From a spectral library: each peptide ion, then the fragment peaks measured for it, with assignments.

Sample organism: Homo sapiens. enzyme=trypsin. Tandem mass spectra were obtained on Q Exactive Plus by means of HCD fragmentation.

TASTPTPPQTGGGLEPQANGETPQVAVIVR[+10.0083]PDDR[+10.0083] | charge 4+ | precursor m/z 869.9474
242.114 7 b(3)-H2O
251.103 11
259.094 5
260.125 4 b(3)
261.156 6
279.098 4
288.122 10 int. GET
290.144 4
297.156 14 int. PQA
300.155 47 y(2)
323.172 6 int. PPQ
337.152 5
343.161 17 b(4)-H2O
361.172 6 b(4)
394.121 5
411.201 6 int. PQAN
417.164 4
424.222 6 int. TPPQ
465.163 4
493.284 6
512.236 6 y(4)
523.248 9
527.226 9
532.189 4
541.264 9 b(6)-H2O
559.276 8 b(6)
587.300 6
656.344 5
674.295 11
680.363 4
683.025 4
683.359 7
688.359 6
688.699 10
689.028 20
692.395 5
692.896 31 y(12)(2+)
694.382 7
694.702 55 y(19)(3+)
708.366 7
743.418 23 y(13)(2+)
790.438 5
791.430 4
807.936 7 y(14)(2+)
808.451 6
809.424 5
819.400 4
820.393 5
821.365 14
836.451 37 y(15)(2+)
837.415 50
851.506 6
852.504 100
861.410 4
881.435 4 b(9)
883.469 7
883.955 5
884.464 8 y(16)-H2O(2+)
891.978 5
892.983 6
893.474 45 y(16)(2+)
919.982 5 y(17)-H2O(2+)
920.480 8 y(17)-NH3(2+)
928.497 6
928.993 56 y(17)(2+)
934.483 4
950.406 14
951.424 5
967.495 9
973.509 22 y(28)(3+)
982.486 4 b(10)
983.503 4
984.516 7 y(18)-NH3(2+)
993.019 8 y(18)(2+)
1018.491 7
1019.513 4
1024.037 4
1032.046 6
1032.545 13 y(19)-H2O(2+)
1035.516 10
1041.062 5
1041.552 54 y(19)(2+)
1043.024 8
1079.453 13
1080.439 6
1106.568 5
1135.549 4 b(13)-H2O
1136.552 5 b(13)-H2O+i
1146.550 4
1153.545 7 b(13)
1186.643 4
1208.484 9
1229.624 4
1248.632 6 b(14)-H2O
1266.650 5 b(14)
1323.519 14
1377.685 5 b(15)-H2O
1378.680 6 b(15)-H2O+i
1395.684 16 b(15)
1452.570 9
Confidence: high

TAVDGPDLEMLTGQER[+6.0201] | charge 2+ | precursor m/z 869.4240
171.113 7
173.092 69 b(2)
173.128 20
181.139 10 y(1)
183.113 17
186.088 9
201.124 21
213.087 8
216.098 12
227.139 6
266.150 12
270.106 11
272.161 9 b(3)
282.182 21
284.158 20
285.159 30
287.133 33 int. TGQ
302.169 6
327.128 7
341.182 12
353.221 6
354.221 8
358.208 6
365.220 17
366.222 20
368.193 11
369.183 16
370.177 15
383.232 15
384.232 22
385.139 6 int. DGPD
386.202 30
387.206 39
398.206 6
399.204 7
440.253 6
441.254 10
442.252 7
451.237 8
452.220 13
453.218 15
466.274 6
467.267 16
468.262 24
469.245 41
470.242 53
472.235 10
485.277 18
486.278 24
487.261 25 int. LEML
488.254 31
495.263 22 y(4)
523.291 6
524.292 10
525.288 7
534.276 6
541.311 8
542.305 11
551.291 17
552.289 30
554.280 8
568.313 21
569.310 46
570.310 60
571.301 21
572.293 7
581.312 7
582.312 10
586.329 8
587.324 16
588.326 23
596.310 32 y(5)
600.323 6
635.328 8
636.324 10
651.358 14
652.351 21
653.347 33
654.337 18
668.380 7
669.368 30
670.362 56
671.363 100
709.395 24 y(6)
725.409 8
734.398 8
735.397 9
751.412 6
752.413 30
769.433 7
770.428 35
840.435 44 y(7)
851.484 8
969.478 48 y(8)
1082.562 23 y(9)
1197.591 10 y(10)
1294.642 33 y(11)
1351.667 42 y(12)
1466.693 42 y(13)
1566.761 6
Confidence: high

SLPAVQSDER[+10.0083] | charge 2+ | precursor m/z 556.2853
116.071 7
119.082 2
120.081 7
128.107 3
129.103 3
133.128 3
136.076 5
141.102 46 int. PA-CO
143.082 6
143.119 3 int. AV-CO
147.113 3
151.139 2
161.092 11
169.097 82 int. PA
171.076 7
171.113 8 int. AV
173.129 98 a(2)
183.113 5 b(2)-H2O
183.149 5
185.128 12 y(1)
187.145 3
189.087 9
199.108 3
200.140 11 int. VQ-CO
201.123 17 b(2)
215.139 3
216.098 3 int. QS
226.082 2
228.134 9 int. VQ
230.114 6
237.124 5
240.170 2
257.126 3
268.166 20 int. PAV
285.121 6
285.193 2
297.157 4
298.176 3 b(3)
299.174 2 int. AVQ
303.132 6
310.183 3
311.174 3
313.172 4
314.170 57 y(2)
319.228 2
325.153 3
337.149 2
351.205 3 b(4)-H2O
354.178 39
358.172 9
369.214 3 b(4)
372.186 4 y(6)(2+)
382.173 16
388.220 3
396.222 7 int. PAVQ
408.223 6
416.211 2
429.196 4 y(3)
436.219 4
447.224 2 y(8)-H2O(2+)
447.716 5 y(8)-NH3(2+)
453.246 18
455.729 8
456.227 100 y(8)(2+)
469.237 3
481.240 4
505.302 3
516.230 25 y(4)
520.270 4
538.286 2
584.263 5
598.286 13 int. PAVQSD
626.275 7 y(5)-H2O
627.258 8 y(5)-NH3
630.332 2
633.352 7
643.287 3
644.288 58 y(5)
695.335 4
696.326 2
697.349 16
725.343 2 y(6)-H2O
739.367 3
742.366 5
743.184 2
743.357 76 y(6)
746.433 3
796.392 2
797.374 2 y(7)-NH3
810.430 5
813.403 5
814.195 2
814.393 69 y(7)
847.282 3
860.478 3
893.427 4
910.451 8
911.446 91 y(8)
913.543 3
924.471 4
Confidence: high

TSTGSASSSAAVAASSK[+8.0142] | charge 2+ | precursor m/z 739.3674
159.077 15 int. TG
161.093 31 a(2)
171.077 27 b(2)-H2O
178.151 4
185.094 4
189.087 32 b(2)
201.123 5
210.088 8
226.084 4
228.098 28 int. STG-H2O
242.114 5
242.158 12 y(2)
246.108 20 int. STG
254.112 10
270.145 12
272.124 24 b(3)-H2O
281.125 7
299.136 18
303.133 5 int. GSAS
311.135 14
315.130 6
329.146 8 b(4)-H2O
329.191 29 y(3)
368.158 11
371.196 7
386.168 14
398.166 10
400.229 30 y(4)
404.174 9
416.176 5 b(5)-H2O
451.194 8
452.187 6
453.258 6 y(5)-H2O
455.185 5
469.203 9
471.265 56 y(5)
540.272 6
556.659 6
557.266 6
570.333 19 y(6)
574.276 8
579.140 5
627.313 9
636.320 11 y(15)-H2O(2+)
636.823 13 y(15)-H2O(2+)+i
641.373 30 y(7)
643.284 6
645.318 9 y(15)(2+)
662.303 5
702.295 5
703.340 6
712.419 23
714.347 5
718.339 5
721.340 7
774.381 11
798.441 5
799.441 51 y(9)
800.435 9
838.384 17
843.361 5
886.472 60 y(10)
902.378 23
925.417 9
937.482 5
955.515 10
971.524 5
973.504 100 y(11)
973.736 8
989.417 13
1026.491 9
1044.542 50 y(12)
1127.510 6
1131.574 31 y(13)
1170.578 6 y(14)-H2O
1188.591 53 y(14)
1191.545 6
1289.648 22 y(15)
1290.634 6
Confidence: high

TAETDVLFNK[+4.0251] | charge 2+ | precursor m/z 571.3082
120.081 12 Imm-F
126.055 3
127.086 3
129.102 7
133.128 15 y(1)-H2O
134.111 4 y(1)-NH3
136.076 39
137.116 4
142.123 4
143.082 4
143.118 6
145.097 100 a(2)
147.113 6
151.138 12 y(1)
155.081 5 b(2)-H2O
155.127 6
156.077 5
159.113 3
161.093 5
171.076 16
173.092 68 b(2)
185.092 8
185.128 4
187.144 69
189.087 10
195.076 4
199.072 3
199.108 4
201.068 4
201.088 5
201.123 11
203.102 3
213.087 6
215.102 3
215.139 12
217.083 5
223.108 5
229.118 6
231.098 3
237.124 17
240.098 4
244.165 6
248.154 6 y(2)-NH3
258.109 4
261.159 3
263.139 4
265.181 22 y(2)
268.130 5
268.165 7
286.137 11
286.172 5
302.136 6 b(3)
313.189 3
314.201 13
316.149 7 int. TDV
328.115 4 int. ETD-H2O
328.187 3 int. DVL
330.168 3
341.183 4
346.125 5 int. ETD
350.172 4
387.216 9
389.185 3
395.224 4 y(3)-NH3
399.182 6
412.249 27 y(3)
413.259 6
413.755 5
417.185 3
427.181 5
429.234 5 int. TDVL
431.156 5
445.193 5 int. ETDV
472.254 3
474.246 7
518.218 3
525.334 20 y(4)
553.297 8
557.341 7
576.333 10
624.403 11 y(5)
656.412 8
668.404 4
700.311 5
739.429 11 y(6)
740.422 4
762.438 8
767.476 4
769.495 3
813.395 5
826.507 9
840.483 19 y(7)
855.442 4
877.346 4
911.406 3
925.494 4
928.421 35
951.510 7 y(8)-H2O
969.517 25 y(8)
1040.568 5 y(9)
Confidence: high